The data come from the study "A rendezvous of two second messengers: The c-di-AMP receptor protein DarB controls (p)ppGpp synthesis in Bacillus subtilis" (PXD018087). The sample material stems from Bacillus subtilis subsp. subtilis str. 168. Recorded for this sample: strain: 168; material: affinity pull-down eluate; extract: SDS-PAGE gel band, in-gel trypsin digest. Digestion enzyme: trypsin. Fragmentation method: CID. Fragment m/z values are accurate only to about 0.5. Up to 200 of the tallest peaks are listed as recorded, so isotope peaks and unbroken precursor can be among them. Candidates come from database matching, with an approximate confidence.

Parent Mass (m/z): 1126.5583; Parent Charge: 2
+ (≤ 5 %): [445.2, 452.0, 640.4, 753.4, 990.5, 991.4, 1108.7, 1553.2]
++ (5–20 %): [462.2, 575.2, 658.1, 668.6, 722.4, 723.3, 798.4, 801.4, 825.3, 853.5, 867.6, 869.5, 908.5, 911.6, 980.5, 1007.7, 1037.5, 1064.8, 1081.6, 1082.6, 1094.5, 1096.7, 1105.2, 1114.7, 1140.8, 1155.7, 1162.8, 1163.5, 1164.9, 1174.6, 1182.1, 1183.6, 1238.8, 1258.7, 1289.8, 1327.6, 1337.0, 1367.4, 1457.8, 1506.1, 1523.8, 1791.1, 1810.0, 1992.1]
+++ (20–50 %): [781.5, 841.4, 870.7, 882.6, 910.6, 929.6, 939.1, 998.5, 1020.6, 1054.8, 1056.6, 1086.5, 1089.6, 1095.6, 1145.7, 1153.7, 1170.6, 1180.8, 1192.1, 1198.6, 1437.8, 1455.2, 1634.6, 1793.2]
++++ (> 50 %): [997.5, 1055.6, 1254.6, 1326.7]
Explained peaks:
462.2 → y(4)
575.2 → y(5) +I
722.4 → y(6) +M[+15.9949]
869.5 → y(7) +F
997.5 → y(8) +Q
1153.7 → y(10) +VG
1254.6 → y(11) +T
841.4 → y(15) 2+
798.4 → b(7)
998.5 → b(9) +EA
1198.6 → b(11) +TV
445.2 → y(4)-NH3
1037.5 → y(9)-NH3
781.5 → b(7)-NH3
980.5 → b(9)-H2O
1081.6 → b(10)-H2O
1082.6 → b(10)-NH3
1170.6 → a(11)
723.3 → y(6) isotope
Possible peptides:
- LQSDQLLEATVGQFM[+15.9949]IEADK (99%)
Mods: oxidation on M15
Chemical formula: C97H158N24O35S
Calculated monoisotopic mass: 2251.1042 Da
Error: -1.0 ppm
Share of listed intensity explained: 26%
Bond coverage: 10 of 19
Protein match: Cyclic di-AMP receptor B (darB, O31698)
Species: Bacillus subtilis